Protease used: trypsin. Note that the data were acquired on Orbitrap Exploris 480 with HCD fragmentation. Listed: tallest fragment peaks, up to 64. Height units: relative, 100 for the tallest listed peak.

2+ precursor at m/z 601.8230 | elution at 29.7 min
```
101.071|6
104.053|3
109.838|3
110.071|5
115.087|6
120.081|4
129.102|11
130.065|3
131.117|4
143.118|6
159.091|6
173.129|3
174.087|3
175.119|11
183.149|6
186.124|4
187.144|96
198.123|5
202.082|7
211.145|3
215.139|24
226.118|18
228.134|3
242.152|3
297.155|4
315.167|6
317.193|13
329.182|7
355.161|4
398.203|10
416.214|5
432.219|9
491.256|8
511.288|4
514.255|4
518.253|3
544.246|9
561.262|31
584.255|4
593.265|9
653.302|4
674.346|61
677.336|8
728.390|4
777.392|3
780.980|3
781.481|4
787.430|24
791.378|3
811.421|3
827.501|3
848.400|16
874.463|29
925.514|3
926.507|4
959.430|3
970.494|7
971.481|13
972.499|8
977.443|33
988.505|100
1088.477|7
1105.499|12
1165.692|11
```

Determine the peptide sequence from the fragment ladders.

The precursor appears at m/z 601.8230 with charge 2+; its neutral mass is 1201.631 Da.

In the y series, reading runs from the C-terminus and begins at water plus a proton (19.018):
y1 175.119: +156.101 = R
y3 317.193: +142.074 = a mass that would fit A + A
y4 432.219: +115.026 = D
y5 561.262: +129.043 = E
y6 674.346: +113.084 = L/I
y7 787.430: +113.084 = L/I
y8 874.463: +87.033 = S
y9 988.505: +114.042 = N
What remains between the final y ion and the whole peptide (MH+)? 214.13 = a gap that may be L/I + T (this step gives no order)

Reading from the N-terminal end, the b series starts at a proton (1.007):
b2 215.139: +214.132 = a gap that may be L/I + T (this step gives no order)
b3 329.182: +114.043 = N
b4 416.214: +87.032 = S

Result: <gap 214.132>NSLLED<gap 142.074>R, incomplete where a mass is shown. Mass does not tell L from I, so L stands for either.

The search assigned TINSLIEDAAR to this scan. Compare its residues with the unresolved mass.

214.132 = TI (calculated 214.132)
142.074 = AA (calculated 142.074)
Total: 1201.630 Da calculated, 1201.631 Da from the precursor.

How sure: confident, 99%
Peak assignments: 175.119 = y1 +R; 317.193 = y3 +AA; 432.219 = y4 +D; 561.262 = y5 +E; 674.346 = y6 +I; 787.430 = y7 +L; 874.463 = y8 +S; 988.505 = y9 +N; 215.139 = b2 +TI; 329.182 = b3 +N; 416.214 = b4 +S; 970.494 = y9-H2O; 971.481 = y9-NH3; 398.203 = b4-H2O; 511.288 = b5-H2O; 187.144 = a2; 174.087 = internal NS-CO; 202.082 = internal NS; 228.134 = internal IN; 297.155 = internal INS-H2O; 315.167 = internal INS